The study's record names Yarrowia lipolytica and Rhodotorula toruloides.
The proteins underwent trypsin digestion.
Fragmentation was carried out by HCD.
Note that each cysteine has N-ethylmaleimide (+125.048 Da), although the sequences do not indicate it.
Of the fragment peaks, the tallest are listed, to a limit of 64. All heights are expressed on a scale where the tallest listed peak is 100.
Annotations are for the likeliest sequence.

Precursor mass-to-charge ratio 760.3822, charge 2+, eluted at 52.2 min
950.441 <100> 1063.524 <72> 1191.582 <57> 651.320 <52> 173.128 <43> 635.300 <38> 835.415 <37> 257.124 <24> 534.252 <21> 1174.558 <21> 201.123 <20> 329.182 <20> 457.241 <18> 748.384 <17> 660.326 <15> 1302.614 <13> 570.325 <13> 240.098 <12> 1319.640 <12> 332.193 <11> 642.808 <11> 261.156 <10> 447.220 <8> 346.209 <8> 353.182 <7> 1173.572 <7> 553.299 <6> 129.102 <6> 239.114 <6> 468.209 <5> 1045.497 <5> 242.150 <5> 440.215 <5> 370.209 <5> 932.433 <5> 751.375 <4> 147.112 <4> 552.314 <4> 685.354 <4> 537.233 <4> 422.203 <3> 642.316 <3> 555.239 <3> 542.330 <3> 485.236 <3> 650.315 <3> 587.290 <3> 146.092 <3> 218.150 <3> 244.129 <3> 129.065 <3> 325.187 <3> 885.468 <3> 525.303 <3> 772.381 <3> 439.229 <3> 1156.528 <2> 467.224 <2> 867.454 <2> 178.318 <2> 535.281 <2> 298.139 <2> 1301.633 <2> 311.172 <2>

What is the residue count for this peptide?
Residue count: 14.

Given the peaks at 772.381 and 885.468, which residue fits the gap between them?
Gap: 113.087 | Match: leucine or isoleucine (L/I) | Residue mass: 113.084

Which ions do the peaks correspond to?
y1 +K = 147.112, y2 +N = 261.156, y3 +A = 332.193, y4 +D = 447.220, y5 +S = 534.252, y6 +T = 635.300, y7 +L = 748.384, y8 +S = 835.415, y9 +D = 950.441, y10 +L = 1063.524, y11 +Q = 1191.582, y12 +Q = 1319.640, y12^2 = 660.326, b2 +SL = 201.123, b3 +Q = 329.182, b4 +Q = 457.241, b5 +L = 570.325, b6 +D = 685.354, b7 +S = 772.381, b8 +L = 885.468, y1-18 = 129.102, y2-17 = 244.129, y9-18 = 932.433, y11-18 = 1173.572, y11-17 = 1174.558, y11-18^2 = 587.290, y12-18 = 1301.633, y12-17 = 1302.614, y12-18^2 = 651.320, b3-18 = 311.172, b4-18 = 439.229, b4-17 = 440.215, b5-18 = 552.314, b5-17 = 553.299, b8-18 = 867.454, a2 = 173.128, a5 = 542.330, precursor-18^2 = 751.375, int. LQ = 242.150, int. QQ = 257.124, int. LQQ = 370.209, int. QQLD = 485.236

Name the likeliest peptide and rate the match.
- SLQQLDSLTSDANK 0.99

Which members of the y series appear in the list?
y1, y2, y3, y4, y5, y6, y7, y8, y9, y10, y11 and y12.

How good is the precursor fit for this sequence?
Against the calculated m/z of 760.3836, the error is -1.8 ppm.

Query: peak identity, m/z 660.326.
m/z 660.326 is labelled y12^2, which refers to the last 12 residues (QQLDSLTSDANK), charge 2+.